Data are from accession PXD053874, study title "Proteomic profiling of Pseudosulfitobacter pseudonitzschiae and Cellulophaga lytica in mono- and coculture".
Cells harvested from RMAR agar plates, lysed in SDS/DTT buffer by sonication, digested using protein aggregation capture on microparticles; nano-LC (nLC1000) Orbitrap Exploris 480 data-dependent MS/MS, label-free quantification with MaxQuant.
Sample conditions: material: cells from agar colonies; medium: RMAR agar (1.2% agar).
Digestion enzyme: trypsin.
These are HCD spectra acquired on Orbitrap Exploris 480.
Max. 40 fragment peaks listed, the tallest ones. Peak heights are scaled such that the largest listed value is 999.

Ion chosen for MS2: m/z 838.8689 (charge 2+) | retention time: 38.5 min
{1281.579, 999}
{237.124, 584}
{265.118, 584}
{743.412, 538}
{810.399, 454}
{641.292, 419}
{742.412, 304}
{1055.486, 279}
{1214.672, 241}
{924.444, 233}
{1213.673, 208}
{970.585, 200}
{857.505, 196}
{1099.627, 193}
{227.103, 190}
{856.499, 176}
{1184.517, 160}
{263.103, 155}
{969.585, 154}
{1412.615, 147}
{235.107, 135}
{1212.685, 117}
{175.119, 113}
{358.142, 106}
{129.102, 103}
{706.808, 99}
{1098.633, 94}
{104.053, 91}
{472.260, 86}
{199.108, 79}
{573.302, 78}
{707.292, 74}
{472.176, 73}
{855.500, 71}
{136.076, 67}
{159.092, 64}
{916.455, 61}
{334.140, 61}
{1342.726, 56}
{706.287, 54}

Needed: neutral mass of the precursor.
(m/z − 1.00728) × 2 = 1675.723 Da.

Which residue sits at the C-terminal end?
Residue: arginine (R).

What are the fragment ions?
imm M (104.053); imm Y (136.076); y1 (175.119); internal PE-28 (199.108); internal PE (227.103); a2 (237.124); b2 (265.118); internal MPE (358.142); y10^2 (641.292); y11^2 (706.808); y6 (810.399); y7 (924.444); y8 (1055.486); y9 (1184.517); y10 (1281.579); y11 (1412.615)

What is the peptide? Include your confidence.
TYMPEMNPMMIYR (99%)